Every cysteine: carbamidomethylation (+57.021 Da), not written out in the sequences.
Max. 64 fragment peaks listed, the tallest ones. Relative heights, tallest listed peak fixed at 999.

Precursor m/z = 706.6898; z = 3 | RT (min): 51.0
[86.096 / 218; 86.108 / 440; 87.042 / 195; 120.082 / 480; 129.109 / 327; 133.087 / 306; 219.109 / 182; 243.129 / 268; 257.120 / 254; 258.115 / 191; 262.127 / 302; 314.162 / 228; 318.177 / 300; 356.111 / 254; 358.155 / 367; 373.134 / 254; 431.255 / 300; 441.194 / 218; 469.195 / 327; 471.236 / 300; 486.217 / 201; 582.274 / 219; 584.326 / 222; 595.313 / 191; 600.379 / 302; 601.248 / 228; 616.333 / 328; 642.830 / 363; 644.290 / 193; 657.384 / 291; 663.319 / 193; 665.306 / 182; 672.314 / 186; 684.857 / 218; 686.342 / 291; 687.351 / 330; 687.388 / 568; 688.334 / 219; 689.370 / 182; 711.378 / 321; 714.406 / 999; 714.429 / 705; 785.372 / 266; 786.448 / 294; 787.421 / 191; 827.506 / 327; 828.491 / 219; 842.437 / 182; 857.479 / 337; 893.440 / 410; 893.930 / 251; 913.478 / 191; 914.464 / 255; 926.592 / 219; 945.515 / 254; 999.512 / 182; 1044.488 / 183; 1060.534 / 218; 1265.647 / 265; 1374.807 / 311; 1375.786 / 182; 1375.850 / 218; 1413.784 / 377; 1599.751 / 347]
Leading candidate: QDELLLEAFNSAVAANIGNK with an M+1 precursor, 55% / QDELLLEAFN(deam)SAVAANIGNK, 30%
Neutral mass: 2117.048 Da (M+1 peak)
Annotated peaks, assuming the first:
  86.096 Imm-L/I
  120.082 Imm-F
  318.177 y3
  356.111 b3-NH3
  373.134 b3
  431.255 y4
  469.195 b4-NH3
  486.217 b4
  582.274 b5-NH3
  616.333 y6
  687.388 y7
  786.448 y8
  857.479 y9

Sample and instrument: Sample conditions: organism: Helicobacter pylori. The proteins had been digested by trypsin.